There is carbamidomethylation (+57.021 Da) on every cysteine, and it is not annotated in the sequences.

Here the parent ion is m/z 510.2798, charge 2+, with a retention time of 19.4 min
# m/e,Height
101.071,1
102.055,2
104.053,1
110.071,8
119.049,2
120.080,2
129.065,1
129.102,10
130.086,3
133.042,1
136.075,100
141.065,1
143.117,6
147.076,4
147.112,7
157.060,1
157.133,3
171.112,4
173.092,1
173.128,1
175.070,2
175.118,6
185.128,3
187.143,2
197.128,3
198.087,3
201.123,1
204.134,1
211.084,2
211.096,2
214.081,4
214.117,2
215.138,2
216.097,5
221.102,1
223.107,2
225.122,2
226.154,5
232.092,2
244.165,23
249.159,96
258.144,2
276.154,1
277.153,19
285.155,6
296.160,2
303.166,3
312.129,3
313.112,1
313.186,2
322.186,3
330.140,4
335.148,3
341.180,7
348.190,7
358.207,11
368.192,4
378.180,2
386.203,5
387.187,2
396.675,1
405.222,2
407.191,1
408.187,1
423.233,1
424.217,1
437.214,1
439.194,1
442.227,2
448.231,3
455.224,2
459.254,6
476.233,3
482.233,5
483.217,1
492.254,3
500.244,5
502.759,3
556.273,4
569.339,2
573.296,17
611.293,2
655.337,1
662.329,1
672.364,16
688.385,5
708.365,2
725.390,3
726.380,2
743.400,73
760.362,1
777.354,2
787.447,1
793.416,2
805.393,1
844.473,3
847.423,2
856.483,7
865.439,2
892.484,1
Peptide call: YIAVNTNPK (prob. 99%)
Modifications: none; Elemental formula: C46H74N12O14; Precursor error: +0.3 ppm; Bond coverage: 8 of 8; Source protein: Protocadherin-like protein (LOC116305383, A0A6P8IZC5); Observed mass: 1018.545 Da; Order taken from the database: none
Ions assigned: immonium Y = 136.075; a2 = 249.159; y7 = 743.400; y2 = 244.165; b2 = 277.153; y5 = 573.296; y6 = 672.364; y3 = 358.207; y1-H2O = 129.102; y3-NH3 = 341.180; b3 = 348.190; y8 = 856.483; y1 = 147.112; y4 = 459.254; int(AVN) = 285.155; int(AV-CO) = 143.117; int(AVNT) = 386.203; int(NT) = 216.097; y2-H2O = 226.154; int(AV) = 171.112; y5-NH3 = 556.273; int(NTN) = 330.140; int(NTN-H2O) = 312.129; int(NT-H2O) = 198.087; int(IA) = 185.128; y7-H2O = 725.390; y1-NH3 = 130.086; int(IA-CO) = 157.133; y7-NH3 = 726.380; y4-NH3 = 442.227; int(VN) = 214.117; y6-NH3 = 655.337

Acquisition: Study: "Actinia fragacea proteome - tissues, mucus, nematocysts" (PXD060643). Sample origin: Actinia fragacea. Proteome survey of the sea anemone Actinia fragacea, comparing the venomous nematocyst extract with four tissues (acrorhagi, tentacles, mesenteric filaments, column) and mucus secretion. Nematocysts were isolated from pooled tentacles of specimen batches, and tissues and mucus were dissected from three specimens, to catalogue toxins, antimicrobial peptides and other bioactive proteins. Cleaved with trypsin. Acquired on Q Exactive HF.